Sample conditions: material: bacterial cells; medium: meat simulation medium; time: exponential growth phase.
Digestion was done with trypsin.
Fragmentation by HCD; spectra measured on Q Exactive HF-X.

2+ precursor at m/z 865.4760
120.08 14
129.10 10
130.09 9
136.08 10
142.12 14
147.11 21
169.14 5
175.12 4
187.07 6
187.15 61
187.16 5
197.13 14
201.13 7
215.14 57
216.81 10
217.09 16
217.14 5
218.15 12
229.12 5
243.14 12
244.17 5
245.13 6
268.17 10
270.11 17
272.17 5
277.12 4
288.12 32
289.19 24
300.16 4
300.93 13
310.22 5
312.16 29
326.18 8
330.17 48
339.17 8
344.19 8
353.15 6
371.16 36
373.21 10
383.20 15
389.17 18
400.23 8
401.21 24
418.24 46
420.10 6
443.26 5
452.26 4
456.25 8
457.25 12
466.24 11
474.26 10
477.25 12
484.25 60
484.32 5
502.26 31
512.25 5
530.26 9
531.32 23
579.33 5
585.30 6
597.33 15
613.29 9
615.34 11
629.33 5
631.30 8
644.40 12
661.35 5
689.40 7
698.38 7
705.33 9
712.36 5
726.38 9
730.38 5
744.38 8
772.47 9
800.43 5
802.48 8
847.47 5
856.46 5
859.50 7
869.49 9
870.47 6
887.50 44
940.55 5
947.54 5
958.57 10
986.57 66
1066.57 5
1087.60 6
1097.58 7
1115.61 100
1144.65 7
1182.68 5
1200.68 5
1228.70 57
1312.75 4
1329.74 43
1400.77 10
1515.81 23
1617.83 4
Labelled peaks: y1 +K (147.11), y2 +A (218.15), y3 +A (289.19), y4 +E (418.24), y5 +I (531.32), y6 +L (644.40), y7 +Q (772.47), y8 +S(+27.99) (887.50), y9 +V (986.57), y10 +E (1115.61), y11 +L (1228.70), y12 +T (1329.74), y13 +A (1400.77), y14 +D (1515.81), b2 +IT (215.14), b3 +D (330.17), b4 +A (401.21), b5 +T (502.26), b6 +L (615.34), b7 +E (744.38), y1-H2O (129.10), y1-NH3 (130.09), y2-NH3 (201.13), y4-H2O (400.23), y8-H2O (869.49), y8-NH3 (870.47), y10-H2O (1097.58), y15-NH3(2+) (800.43), b2-H2O (197.13), b3-H2O (312.16), b4-H2O (383.20), b5-H2O (484.25), b6-H2O (597.33), b7-H2O (726.38), a2 (187.15), a4 (373.21), precursor-H2O(2+) (856.46), internal DA (187.07), internal TD (217.09), internal EV (229.12), internal LE (243.14), internal TDA-H2O (270.11), internal TDA (288.12), internal TLE-H2O (326.18), internal TLE (344.19), internal TDAT (389.17), internal TLEV (443.26), internal VS(+27.99)QL (456.25)
Matches:
1. ITDATLEVS(+27.99)QLIEAAK, good, 90%
Modified residues: formylation on S9 | Precursor mass error: +13.2 ppm | Intensity explained: 73% | Cleavages seen: 14 of 15 | From protein: Acetaldehyde dehydrogenase (BTBSAS_20015, A0A1D2LUF8) | Protein positions: 4-19 | Species: Brochothrix thermosphacta | Stretches of unproven order: I1-T2